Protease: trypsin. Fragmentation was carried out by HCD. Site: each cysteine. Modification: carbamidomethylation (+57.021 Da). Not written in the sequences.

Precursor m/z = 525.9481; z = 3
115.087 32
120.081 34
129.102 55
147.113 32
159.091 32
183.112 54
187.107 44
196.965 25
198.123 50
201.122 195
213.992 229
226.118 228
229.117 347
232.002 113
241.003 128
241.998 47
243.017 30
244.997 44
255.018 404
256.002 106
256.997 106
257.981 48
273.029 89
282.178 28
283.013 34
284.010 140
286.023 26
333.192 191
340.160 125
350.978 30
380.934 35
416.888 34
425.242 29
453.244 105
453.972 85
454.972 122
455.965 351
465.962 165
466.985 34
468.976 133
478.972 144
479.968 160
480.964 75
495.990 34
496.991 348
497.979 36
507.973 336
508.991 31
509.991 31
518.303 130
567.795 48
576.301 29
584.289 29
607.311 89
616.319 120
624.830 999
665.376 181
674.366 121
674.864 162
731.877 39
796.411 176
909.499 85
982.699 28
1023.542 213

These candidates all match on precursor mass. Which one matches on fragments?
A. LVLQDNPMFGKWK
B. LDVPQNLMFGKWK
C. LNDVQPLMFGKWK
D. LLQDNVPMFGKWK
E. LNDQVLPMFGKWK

Select B (LDVPQNLMFGKWK).

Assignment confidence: confident
Annotation: 120.081 (immonium F), 129.102 (y1-H2O), 147.113 (y1), 159.091 (immonium W), 201.122 (a2), 229.117 (b2), 333.192 (y2), 340.160 (internal PQN), 416.888 (y10^3+), 425.242 (b4), 453.244 (internal PQNL), 518.303 (y4), 567.795 (y9-NH3^2+), 576.301 (y9^2+), 584.289 (internal PQNLM), 616.319 (y10-NH3^2+), 624.830 (y10^2+), 665.376 (y5), 674.366 (y11^2+), 674.864 (y11^2+ isotope), 731.877 (y12^2+), 796.411 (y6), 909.499 (y7), 1023.542 (y8)